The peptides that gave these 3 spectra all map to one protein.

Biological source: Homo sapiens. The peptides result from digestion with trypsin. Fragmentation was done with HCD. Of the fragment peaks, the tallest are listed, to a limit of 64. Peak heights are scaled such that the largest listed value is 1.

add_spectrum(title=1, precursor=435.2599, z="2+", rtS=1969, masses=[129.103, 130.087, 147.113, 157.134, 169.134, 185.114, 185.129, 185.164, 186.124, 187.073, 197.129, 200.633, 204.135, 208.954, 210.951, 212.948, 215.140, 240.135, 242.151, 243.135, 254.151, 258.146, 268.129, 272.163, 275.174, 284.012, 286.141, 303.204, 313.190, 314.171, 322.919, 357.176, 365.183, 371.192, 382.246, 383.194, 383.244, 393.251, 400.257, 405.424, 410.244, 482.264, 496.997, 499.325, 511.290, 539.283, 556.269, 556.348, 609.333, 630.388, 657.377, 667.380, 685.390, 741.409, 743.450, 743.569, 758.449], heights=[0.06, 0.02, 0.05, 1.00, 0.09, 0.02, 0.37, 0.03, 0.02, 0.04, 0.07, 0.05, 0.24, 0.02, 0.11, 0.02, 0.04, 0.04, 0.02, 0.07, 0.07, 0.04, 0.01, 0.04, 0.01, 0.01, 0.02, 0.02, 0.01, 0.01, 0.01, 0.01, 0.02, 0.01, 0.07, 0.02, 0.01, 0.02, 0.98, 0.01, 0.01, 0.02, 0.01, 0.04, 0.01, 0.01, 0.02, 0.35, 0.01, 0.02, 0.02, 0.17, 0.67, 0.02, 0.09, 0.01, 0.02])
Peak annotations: [(147.113, "y(1)+ +K"), (204.135, "y(2)+ +G"), (303.204, "y(3)+ +V"), (400.257, "y(4)+ +P"), (200.633, "y(4)++"), (499.325, "y(5)+ +V"), (556.348, "y(6)+ +G"), (685.390, "y(7)+ +E"), (185.129, "b(2)+ +AL"), (314.171, "b(3)+ +E"), (371.192, "b(4)+ +G"), (129.103, "y(1)-H2O+"), (130.087, "y(1)-NH3+"), (186.124, "y(2)-H2O+"), (382.246, "y(4)-H2O+"), (667.380, "y(7)-H2O+"), (157.134, "a(2)+"), (169.134, "internal-VP-CO"), (187.073, "internal-EG"), (197.129, "internal-VP"), (215.140, "internal-LE-CO"), (243.135, "internal-LE"), (254.151, "internal-GVP"), (268.129, "internal-EGV-H2O"), (286.141, "internal-EGV"), (383.194, "internal-EGVP")]
Peptide call: ALEGVPVGK
Match confidence: 99%
Lower-ranked matches: none in contention

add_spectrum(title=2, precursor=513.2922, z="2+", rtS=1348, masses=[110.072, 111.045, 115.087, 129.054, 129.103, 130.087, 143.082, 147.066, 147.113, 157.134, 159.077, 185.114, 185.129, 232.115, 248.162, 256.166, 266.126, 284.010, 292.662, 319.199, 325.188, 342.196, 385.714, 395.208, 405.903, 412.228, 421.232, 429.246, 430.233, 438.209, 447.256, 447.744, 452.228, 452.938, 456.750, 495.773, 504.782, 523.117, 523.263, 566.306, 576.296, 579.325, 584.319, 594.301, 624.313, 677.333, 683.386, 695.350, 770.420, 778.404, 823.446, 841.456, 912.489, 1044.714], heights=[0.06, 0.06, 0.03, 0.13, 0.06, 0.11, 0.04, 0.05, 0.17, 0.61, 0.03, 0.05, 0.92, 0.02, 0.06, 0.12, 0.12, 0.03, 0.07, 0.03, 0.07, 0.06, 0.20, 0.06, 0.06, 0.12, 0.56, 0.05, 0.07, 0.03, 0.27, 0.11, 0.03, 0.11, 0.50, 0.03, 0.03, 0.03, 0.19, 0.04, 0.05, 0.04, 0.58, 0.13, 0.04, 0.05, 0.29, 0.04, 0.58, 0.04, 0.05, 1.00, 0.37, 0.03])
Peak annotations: [(147.113, "y(1)+ +K"), (248.162, "y(2)+ +T"), (319.199, "y(3)+ +A"), (447.256, "y(4)+ +Q"), (584.319, "y(5)+ +H"), (292.662, "y(5)++"), (683.386, "y(6)+ +V"), (342.196, "y(6)++"), (770.420, "y(7)+ +S"), (385.714, "y(7)++"), (841.456, "y(8)+ +A"), (421.232, "y(8)++"), (912.489, "y(9)+ +A"), (456.750, "y(9)++"), (185.129, "b(2)+ +LA"), (256.166, "b(3)+ +A"), (579.325, "b(6)+ +SVH"), (129.103, "y(1)-H2O+"), (130.087, "y(1)-NH3+"), (429.246, "y(4)-H2O+"), (430.233, "y(4)-NH3+"), (566.306, "y(5)-H2O+"), (823.446, "y(8)-H2O+"), (412.228, "y(8)-H2O++"), (447.744, "y(9)-H2O++"), (325.188, "b(4)-H2O+"), (157.134, "a(2)+"), (504.782, "parent-NH3++"), (115.087, "internal-AA-CO"), (143.082, "internal-AA"), (159.077, "internal-AS"), (266.126, "internal-HQ"), (395.208, "internal-ASVH"), (438.209, "internal-HQAT"), (452.228, "internal-SVHQ"), (110.072, "immonium H")]
Peptide call: LAASVHQATK
Match confidence: 99%
Lower-ranked matches: none in contention

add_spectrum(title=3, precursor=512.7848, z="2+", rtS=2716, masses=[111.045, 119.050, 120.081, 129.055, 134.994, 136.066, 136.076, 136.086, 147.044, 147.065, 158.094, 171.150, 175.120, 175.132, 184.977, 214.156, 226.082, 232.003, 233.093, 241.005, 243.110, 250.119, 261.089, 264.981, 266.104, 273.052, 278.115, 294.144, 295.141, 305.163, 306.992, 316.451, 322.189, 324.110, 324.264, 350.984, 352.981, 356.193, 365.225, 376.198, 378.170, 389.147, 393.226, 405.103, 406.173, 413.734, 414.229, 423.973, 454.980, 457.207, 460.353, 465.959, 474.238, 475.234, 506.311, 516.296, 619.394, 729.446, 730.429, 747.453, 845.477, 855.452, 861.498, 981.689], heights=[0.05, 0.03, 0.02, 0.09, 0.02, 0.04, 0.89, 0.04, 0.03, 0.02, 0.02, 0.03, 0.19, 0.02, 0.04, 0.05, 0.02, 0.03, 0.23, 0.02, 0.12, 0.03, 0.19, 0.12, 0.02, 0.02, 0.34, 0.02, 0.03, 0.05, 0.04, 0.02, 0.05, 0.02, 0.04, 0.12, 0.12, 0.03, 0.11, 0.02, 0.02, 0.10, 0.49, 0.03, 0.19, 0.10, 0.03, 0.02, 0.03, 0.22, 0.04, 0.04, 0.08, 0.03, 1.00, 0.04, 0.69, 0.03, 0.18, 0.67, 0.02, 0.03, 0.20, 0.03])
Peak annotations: [(175.120, "y(1)+ +R"), (322.189, "y(2)+ +F"), (393.226, "y(3)+ +A"), (506.311, "y(4)+ +L"), (619.394, "y(5)+ +I"), (747.453, "y(6)+ +Q"), (861.498, "y(7)+ +N"), (278.115, "b(2)+ +YN"), (406.173, "b(3)+ +Q"), (158.094, "y(1)-NH3+"), (305.163, "y(2)-NH3+"), (376.198, "y(3)-NH3+"), (730.429, "y(6)-NH3+"), (261.089, "b(2)-NH3+"), (389.147, "b(3)-NH3+"), (250.119, "a(2)+"), (243.110, "internal-NQ"), (356.193, "internal-NQI"), (120.081, "immonium F"), (136.076, "immonium Y")]
Peptide call: YNQILAFR
Match confidence: 99%
Lower-ranked matches: none in contention

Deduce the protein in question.
DNA cross-link repair 1A protein (DCLRE1A, Q6PJP8).

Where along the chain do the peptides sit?
LAASVHQATK (418-427), ALEGVPVGK (509-517), YNQILAFR (953-960).

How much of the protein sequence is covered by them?
Coverage: 27 of 1040 residues, 3%.